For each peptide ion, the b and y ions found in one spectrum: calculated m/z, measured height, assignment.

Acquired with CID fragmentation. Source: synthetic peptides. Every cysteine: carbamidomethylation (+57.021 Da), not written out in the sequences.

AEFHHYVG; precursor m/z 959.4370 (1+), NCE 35
(785.3365 | 999) [b6]
(884.4050 | 959) [b7]
(622.2732 | 320) [b5]
(759.3573 | 170) [y6]
(475.2299 | 80) [y4]
(485.2143 | 80) [b4]
(612.2889 | 60) [y5]

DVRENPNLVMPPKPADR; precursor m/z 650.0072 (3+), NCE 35
(780.4363 | 999) [y7]
(390.7218 | 397) [y7^2]
(469.7382 | 333) [b8^2]
(887.4512 | 317) [b16^2]
(911.4767 | 270) [y8]
(1037.5375 | 238) [b9]
(683.3835 | 222) [y6]
(938.4690 | 222) [b8]
(1168.5779 | 222) [b10]
(456.2420 | 143) [y8^2]
(519.2723 | 143) [b9^2]
(825.3849 | 143) [b7]
(458.2358 | 127) [y4]
(413.1961 | 111) [b7^2]
(614.2892 | 79) [b5]
(584.7926 | 63) [b10^2]
(829.9378 | 63) [b15^2]
(1010.5452 | 63) [y9]
(342.1954 | 48) [y6^2]
(505.7762 | 48) [y9^2]
(586.3307 | 48) [y5]
(562.3182 | 32) [y10^2]
(619.3397 | 32) [y11^2]
(789.4089 | 32) [y14^2]

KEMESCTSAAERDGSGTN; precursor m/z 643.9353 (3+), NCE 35
(899.3726 | 999) [b17^2]
(820.3380 | 490) [b15^2]
(690.7977 | 250) [b12^2]
(776.8220 | 220) [b14^2]
(748.3112 | 180) [b13^2]
(848.8487 | 120) [b16^2]
(548.2259 | 100) [b10^2]
(835.3541 | 80) [y8]
(906.3912 | 70) [y9]
(550.2103 | 60) [y6]
(612.7472 | 60) [b11^2]
(706.3115 | 60) [y7]
(836.8305 | 50) [y16^2]
(901.3518 | 50) [y17^2]
(512.7073 | 40) [b9^2]
(291.1299 | 30) [y3]
(378.1619 | 30) [y4]
(453.6992 | 30) [y9^2]
(532.7338 | 30) [y11^2]
(1024.4073 | 30) [b9]
(418.1807 | 20) [y8^2]
(435.1834 | 20) [y5]
(477.1888 | 20) [b8^2]
(518.2279 | 20) [b4]
(605.2599 | 20) [b5]
(866.3383 | 20) [b7]
(953.3703 | 20) [b8]
(977.4283 | 20) [y10]
(234.1084 | 10) [y2]
(489.2178 | 10) [y10^2]
(765.2906 | 10) [b6]
(1095.4446 | 10) [b10]

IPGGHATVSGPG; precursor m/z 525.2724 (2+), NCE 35
(517.2617 | 999) [y6]
(877.4526 | 779) [b10]
(468.7303 | 629) [y11^2]
(733.3992 | 589) [b8]
(173.0921 | 470) [y2]
(820.4312 | 450) [b9]
(487.7563 | 380) [b11^2]
(230.1135 | 230) [y3]
(317.1456 | 220) [y4]
(839.4006 | 140) [y10]
(462.2459 | 130) [b5]
(416.2140 | 120) [y5]
(634.3307 | 120) [b7]
(439.2299 | 70) [b10^2]
(533.2831 | 70) [b6]
(420.2039 | 60) [y10^2]
(588.2988 | 60) [y7]
(211.1441 | 50) [b2]
(936.4534 | 40) [y11]
(317.6690 | 30) [b7^2]
(367.2032 | 30) [b8^2]
(410.7192 | 30) [b9^2]
(725.3577 | 30) [y8]
(391.6932 | 20) [y9^2]
(268.1656 | 10) [b3]
(325.1870 | 10) [b4]
(782.3792 | 10) [y9]

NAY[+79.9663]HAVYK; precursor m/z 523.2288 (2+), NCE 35
(736.2814 | 999) [b6]
(860.3702 | 929) [y6]
(466.2073 | 859) [y7^2]
(899.3447 | 749) [b7]
(310.1761 | 729) [y2]
(617.3406 | 549) [y5]
(430.6888 | 500) [y6^2]
(480.2816 | 420) [y4]
(637.2130 | 250) [b5]
(409.2445 | 190) [y3]
(429.1170 | 160) [b3]
(186.0873 | 140) [b2]
(566.1759 | 100) [b4]
(931.4073 | 60) [y7]
(309.1739 | 30) [y5^2]
(319.1101 | 20) [b5^2]
(368.6443 | 20) [b6^2]
(450.1760 | 20) [b7^2]
(283.5916 | 10) [b4^2]

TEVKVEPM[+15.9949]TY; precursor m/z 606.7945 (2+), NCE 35
(686.3719 | 999) [b6]
(527.2170 | 929) [y4]
(516.2575 | 480) [b9^2]
(930.4601 | 300) [b8]
(982.4914 | 200) [y8]
(283.1288 | 180) [y2]
(231.0975 | 130) [b2]
(557.3293 | 130) [b5]
(465.7337 | 80) [b8^2]
(656.2596 | 80) [y5]
(883.4230 | 80) [y7]
(330.1660 | 60) [b3]
(458.2609 | 60) [b4]
(1031.5078 | 50) [b9]
(755.3280 | 40) [y6]
(783.4247 | 30) [b7]
(182.0812 | 20) [y1]
(430.1642 | 20) [y3]
(491.7493 | 10) [y8^2]

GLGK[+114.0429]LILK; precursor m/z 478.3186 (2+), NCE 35
(785.5244 | 999) [y6]
(393.2658 | 819) [y6^2]
(809.5244 | 539) [b7]
(449.8078 | 350) [y7^2]
(696.4403 | 350) [b6]
(260.1969 | 290) [y2]
(486.3650 | 230) [y4]
(373.2809 | 180) [y3]
(583.3562 | 160) [b5]
(171.1128 | 130) [b2]
(147.1128 | 110) [y1]
(470.2722 | 110) [b4]
(728.5029 | 110) [y5]
(364.7551 | 70) [y5^2]
(228.1343 | 30) [b3]
(243.6861 | 20) [y4^2]
(405.2658 | 10) [b7^2]

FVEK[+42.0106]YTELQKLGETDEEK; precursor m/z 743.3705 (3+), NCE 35
(991.4836 | 999) [y16^2]
(841.9096 | 410) [y14^2]
(926.9623 | 270) [y15^2]
(807.3367 | 190) [y7]
(760.3779 | 160) [y13^2]
(709.3555 | 90) [b5]
(711.3874 | 90) [b11^2]
(645.3328 | 80) [y11^2]
(546.2922 | 60) [b4]
(920.4207 | 60) [y8]
(621.2726 | 50) [y5]
(1041.4993 | 50) [b17^2]
(1180.5885 | 50) [b9]
(247.1441 | 40) [b2]
(524.7615 | 40) [y9^2]
(654.8453 | 30) [b10^2]
(376.1867 | 20) [b3]
(588.7908 | 20) [y10^2]
(750.3152 | 20) [y6]
(810.4033 | 20) [b6]
(939.4458 | 20) [b7]
(1052.5299 | 20) [b8]
(405.1980 | 10) [y3]
(520.2249 | 10) [y4]
(804.4194 | 10) [b13^2]
(854.9432 | 10) [b14^2]
(912.4567 | 10) [b15^2]
(976.9780 | 10) [b16^2]

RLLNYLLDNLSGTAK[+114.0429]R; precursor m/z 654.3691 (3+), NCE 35
(733.3951 | 999) [y6]
(614.8561 | 579) [b10^2]
(646.3631 | 380) [y5]
(773.4669 | 300) [b6]
(886.5509 | 190) [b7]
(1115.6207 | 190) [b9]
(558.3140 | 170) [b9^2]
(660.3828 | 150) [b5]
(488.2939 | 130) [y3]
(589.3416 | 120) [y4]
(1001.5778 | 120) [b8]
(846.4792 | 90) [y7]
(417.2568 | 80) [y2]
(443.7791 | 80) [b7^2]
(497.3195 | 70) [b4]
(893.9941 | 60) [b15^2]
(367.2012 | 50) [y6^2]
(387.2371 | 50) [b6^2]
(480.7647 | 50) [y8^2]
(501.2926 | 50) [b8^2]
(737.4066 | 50) [b13^2]
(1075.5491 | 50) [y9]
(423.7432 | 40) [y7^2]
(538.2782 | 40) [y9^2]
(594.8202 | 40) [y10^2]
(960.5221 | 40) [y8]
(1228.7048 | 40) [b10]
(383.2765 | 30) [b3]
(1188.6332 | 20) [y10]
(249.1634 | 10) [b4^2]
(330.6950 | 10) [b5^2]
(658.3721 | 10) [b11^2]
(686.8828 | 10) [b12^2]
(732.8939 | 10) [y12^2]
(789.9153 | 10) [y13^2]
(1315.7368 | 10) [b11]